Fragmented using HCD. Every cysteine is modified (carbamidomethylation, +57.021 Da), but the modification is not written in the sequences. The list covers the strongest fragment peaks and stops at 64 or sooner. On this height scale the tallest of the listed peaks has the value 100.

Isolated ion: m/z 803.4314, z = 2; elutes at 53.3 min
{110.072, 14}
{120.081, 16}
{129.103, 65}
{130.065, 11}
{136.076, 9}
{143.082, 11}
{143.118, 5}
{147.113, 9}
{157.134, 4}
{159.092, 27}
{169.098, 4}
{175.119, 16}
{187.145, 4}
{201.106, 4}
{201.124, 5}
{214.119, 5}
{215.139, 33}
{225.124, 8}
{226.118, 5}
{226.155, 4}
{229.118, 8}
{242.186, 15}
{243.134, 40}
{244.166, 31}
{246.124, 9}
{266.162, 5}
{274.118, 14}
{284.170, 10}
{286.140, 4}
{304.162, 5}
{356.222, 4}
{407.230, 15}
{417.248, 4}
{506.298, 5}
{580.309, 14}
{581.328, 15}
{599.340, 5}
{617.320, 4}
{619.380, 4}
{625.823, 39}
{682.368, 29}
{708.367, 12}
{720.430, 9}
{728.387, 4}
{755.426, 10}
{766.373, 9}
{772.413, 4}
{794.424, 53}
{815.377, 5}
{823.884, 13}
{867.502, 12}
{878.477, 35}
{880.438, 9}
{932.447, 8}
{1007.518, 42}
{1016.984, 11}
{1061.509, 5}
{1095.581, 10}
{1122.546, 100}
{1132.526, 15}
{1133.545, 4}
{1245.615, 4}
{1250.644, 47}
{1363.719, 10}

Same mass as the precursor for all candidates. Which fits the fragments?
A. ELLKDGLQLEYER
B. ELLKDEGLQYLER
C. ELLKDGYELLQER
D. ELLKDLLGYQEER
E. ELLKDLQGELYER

B
The matched b and y ions number 11 for A, 16 for B, 11 for C, 11 for D and 13 for E.

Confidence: very strong
Labelled peaks:
| m/z | ion |
|---|---|
| 1122.55 | y9 |
| 794.42 | precursor-18^2 |
| 1250.64 | y10 |
| 1007.52 | y8 |
| 243.13 | b2 |
| 625.82 | y10^2 |
| 878.48 | y7 |
| 215.14 | a2 |
| 682.37 | y11^2 |
| 175.12 | y1 |
| 242.19 | internal-LK |
| 581.33 | b5-18 |
| 580.31 | y4 |
| 708.37 | y5 |
| 1363.72 | y11 |
| 136.08 | imm. Y |
| 225.12 | b2-18 |
| 599.34 | b5 |
| 304.16 | y2 |
| 617.32 | y10-17^2 |
| 417.25 | y3 |
| 728.39 | b6 |
| 356.22 | b3 |